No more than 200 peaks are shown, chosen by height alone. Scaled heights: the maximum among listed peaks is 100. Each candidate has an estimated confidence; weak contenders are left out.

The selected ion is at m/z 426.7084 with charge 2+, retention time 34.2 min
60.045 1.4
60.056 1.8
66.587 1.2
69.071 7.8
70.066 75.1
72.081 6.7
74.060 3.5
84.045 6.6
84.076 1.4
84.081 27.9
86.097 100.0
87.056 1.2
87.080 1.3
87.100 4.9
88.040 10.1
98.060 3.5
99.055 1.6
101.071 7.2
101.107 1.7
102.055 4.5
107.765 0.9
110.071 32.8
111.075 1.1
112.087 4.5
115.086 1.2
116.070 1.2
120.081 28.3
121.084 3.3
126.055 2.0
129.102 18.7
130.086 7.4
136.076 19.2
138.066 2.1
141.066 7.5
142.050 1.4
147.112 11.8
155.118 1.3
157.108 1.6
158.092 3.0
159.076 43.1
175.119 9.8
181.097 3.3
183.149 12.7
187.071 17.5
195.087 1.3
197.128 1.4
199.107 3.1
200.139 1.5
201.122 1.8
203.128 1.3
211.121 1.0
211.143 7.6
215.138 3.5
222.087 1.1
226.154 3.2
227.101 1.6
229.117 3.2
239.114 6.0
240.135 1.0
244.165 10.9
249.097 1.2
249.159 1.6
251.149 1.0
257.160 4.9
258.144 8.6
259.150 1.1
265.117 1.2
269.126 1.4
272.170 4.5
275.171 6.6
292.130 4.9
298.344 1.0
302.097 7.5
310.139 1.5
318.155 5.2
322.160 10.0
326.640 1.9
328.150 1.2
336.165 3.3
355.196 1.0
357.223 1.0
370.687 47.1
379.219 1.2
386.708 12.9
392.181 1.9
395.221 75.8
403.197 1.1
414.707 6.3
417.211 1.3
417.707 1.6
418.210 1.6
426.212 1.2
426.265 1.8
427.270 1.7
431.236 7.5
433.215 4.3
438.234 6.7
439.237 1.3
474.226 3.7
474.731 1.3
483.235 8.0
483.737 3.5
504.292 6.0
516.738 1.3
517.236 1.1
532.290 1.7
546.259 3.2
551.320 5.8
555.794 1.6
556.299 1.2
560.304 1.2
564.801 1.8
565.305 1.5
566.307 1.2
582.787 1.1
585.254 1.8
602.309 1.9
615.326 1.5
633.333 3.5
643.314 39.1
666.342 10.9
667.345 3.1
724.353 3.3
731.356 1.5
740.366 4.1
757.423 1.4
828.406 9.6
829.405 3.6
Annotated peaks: y1 at 147.11, y2 at 275.17, y3 at 438.23, y4 at 551.32, y5 at 666.34, b2 at 187.07, b3 at 302.10, y1-H2O at 129.10, y1-NH3 at 130.09, y2-H2O at 257.16, y2-NH3 at 258.14, a1 at 88.04, a2 at 159.08, parent-H2O²⁺ at 417.71, int. DLY at 392.18, immonium Q-NH3 at 84.05, immonium K-NH3 at 84.08, immonium L/I at 86.10, immonium Q at 101.07, immonium K at 101.11, immonium Y at 136.08, immonium L/I+i at 87.10, parent-H2O²⁺+i at 418.21, y3+i at 439.24, y5+i at 667.35
Proposed sequence: DADLYQK
ID confidence: very high, 98%
Intensity explained: 36%
Bonds covered: 5 of 6
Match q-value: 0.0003
Source protein: Chitobiosyldiphosphodolichol beta-mannosyltransferase (ALG1, P16661)
Species: Saccharomyces cerevisiae
Measured neutral mass: 851.402 Da

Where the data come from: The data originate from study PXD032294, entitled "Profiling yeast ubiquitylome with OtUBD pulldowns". Organism: Saccharomyces cerevisiae. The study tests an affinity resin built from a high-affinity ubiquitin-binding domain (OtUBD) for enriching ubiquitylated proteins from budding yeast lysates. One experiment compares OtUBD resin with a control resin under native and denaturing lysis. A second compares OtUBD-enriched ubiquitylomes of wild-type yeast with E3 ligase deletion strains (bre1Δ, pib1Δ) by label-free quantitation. Conditions of this sample: material: whole cell lysate, affinity pulldown eluate; medium: YPD; time: mid-exponential phase. Peptides were produced with trypsin as the protease. Spectra from Q Exactive.